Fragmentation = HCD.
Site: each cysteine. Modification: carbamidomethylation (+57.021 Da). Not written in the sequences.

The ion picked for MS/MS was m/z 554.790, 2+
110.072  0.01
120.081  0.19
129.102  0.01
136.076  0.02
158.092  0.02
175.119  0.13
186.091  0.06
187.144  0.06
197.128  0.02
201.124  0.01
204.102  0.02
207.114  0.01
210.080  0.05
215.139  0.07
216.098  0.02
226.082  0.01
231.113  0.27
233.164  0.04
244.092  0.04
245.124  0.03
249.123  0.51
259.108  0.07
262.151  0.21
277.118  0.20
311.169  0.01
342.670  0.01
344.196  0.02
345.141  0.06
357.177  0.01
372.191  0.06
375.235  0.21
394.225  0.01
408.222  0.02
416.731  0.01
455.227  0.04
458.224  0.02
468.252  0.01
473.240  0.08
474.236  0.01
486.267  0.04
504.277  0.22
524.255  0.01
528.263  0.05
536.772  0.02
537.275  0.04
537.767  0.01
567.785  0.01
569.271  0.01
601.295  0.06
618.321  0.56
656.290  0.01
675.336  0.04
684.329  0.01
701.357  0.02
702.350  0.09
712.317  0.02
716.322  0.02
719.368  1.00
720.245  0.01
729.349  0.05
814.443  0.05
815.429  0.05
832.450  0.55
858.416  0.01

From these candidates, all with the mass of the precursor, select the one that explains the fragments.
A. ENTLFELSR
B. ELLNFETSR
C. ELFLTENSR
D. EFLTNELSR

Best fit: D

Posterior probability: 90%
Peak assignments: 719.368 [y6] | 618.321 [y5] | 832.450 [y7] | 249.123 [a2] | 504.277 [y4] | 375.235 [y3] | 262.151 [y2] | 277.118 [b2] | 120.081 [imm F] | 175.119 [y1] | 473.240 [b4-H2O] | 259.108 [b2-H2O] | 215.139 [int(LT)] | 372.191 [b3-H2O] | 601.295 [y5-NH3] | 345.141 [int(TNE)] | 187.144 [int(LT-CO)] | 815.429 [y7-NH3] | 814.443 [y7-H2O] | 244.092 [int(NE)] | 486.267 [y4-H2O] | 245.124 [y2-NH3] | 216.098 [int(TN)] | 458.224 [int(LTNE)] | 716.322 [b6-H2O] | 197.128 [int(LT-H2O)] | 158.092 [y1-NH3] | 701.357 [y6-H2O] | 226.082 [int(NE-H2O)] | 357.177 [int(NEL)] | 416.731 [y7^2] | 201.124 [int(LS)]